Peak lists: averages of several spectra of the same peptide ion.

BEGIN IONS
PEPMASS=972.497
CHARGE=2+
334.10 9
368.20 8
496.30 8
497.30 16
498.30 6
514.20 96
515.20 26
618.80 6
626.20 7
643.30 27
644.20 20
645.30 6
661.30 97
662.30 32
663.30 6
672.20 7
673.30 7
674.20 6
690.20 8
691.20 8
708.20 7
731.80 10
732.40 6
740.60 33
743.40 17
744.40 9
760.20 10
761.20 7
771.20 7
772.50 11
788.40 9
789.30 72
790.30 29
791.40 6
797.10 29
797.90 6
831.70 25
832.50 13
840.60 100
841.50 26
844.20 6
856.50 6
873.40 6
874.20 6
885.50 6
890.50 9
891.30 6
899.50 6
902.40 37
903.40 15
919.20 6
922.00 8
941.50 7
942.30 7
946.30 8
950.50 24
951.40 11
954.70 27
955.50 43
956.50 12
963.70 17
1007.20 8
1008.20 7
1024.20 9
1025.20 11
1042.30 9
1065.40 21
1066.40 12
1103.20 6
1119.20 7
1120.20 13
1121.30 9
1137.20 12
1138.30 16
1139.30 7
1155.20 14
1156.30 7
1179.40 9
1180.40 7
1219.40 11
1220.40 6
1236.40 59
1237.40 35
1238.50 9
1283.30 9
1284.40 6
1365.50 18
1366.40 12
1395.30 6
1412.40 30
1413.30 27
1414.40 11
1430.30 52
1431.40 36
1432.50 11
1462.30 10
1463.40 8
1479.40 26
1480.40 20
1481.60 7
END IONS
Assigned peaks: 514.20: y5+; 661.30: y6+ +F; 789.30: y7+ +K; 902.40: y8+ +I; 1065.40: y9+ +Y; 1179.40: y10+ +N; 1236.40: y11+ +G; 618.80: y11++; 1365.50: y12+ +E; 1479.40: y13+ +N; 740.60: y13++; 797.10: y14++ +I; 840.60: y15++ +S; 922.00: y16++ +Y; 708.20: b6+; 1042.30: b9+ +GNY; 1155.20: b10+ +I; 1283.30: b11+ +K; 1430.30: b12+ +F; 643.30: y6-H2O+; 771.20: y7-H2O+; 885.50: y8-NH3+; 1219.40: y11-NH3+; 334.10: b3-H2O+; 690.20: b6-H2O+; 691.20: b6-NH3+; 1024.20: b9-H2O+; 1025.20: b9-NH3+; 1138.30: b10-NH3+; 1412.40: b12-H2O+; 515.20: y5+ isotope; 662.30: y6+ isotope; 790.30: y7+ isotope; 903.40: y8+ isotope; 1066.40: y9+ isotope; 1139.30: b10-NH3+ isotope; 1156.30: b10+ isotope; 1180.40: y10+ isotope; 1220.40: y11-NH3+ isotope; 1237.40: y11+ isotope; 1284.40: b11+ isotope; 1366.40: y12+ isotope; 1413.30: b12-H2O+ isotope; 1431.40: b12+ isotope; 1480.40: y13+ isotope
Possible identities:
1. TYSINEGNYIKFPNGVK (99%)
PTMs: none
Calculated monoisotopic mass: 1942.9789 Da
Explained intensity: 66%
Cleavages seen: 12 of 16
Protein match: Fructose-1,6-bisphosphatase class 1 (fbp, P0A993)
Protein positions: 202-218
Order not fixed by the main ion series: P13-K17

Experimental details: Sample from Escherichia coli. Frag. method: CID. Expect fragment mass errors of up to 0.5 m/z.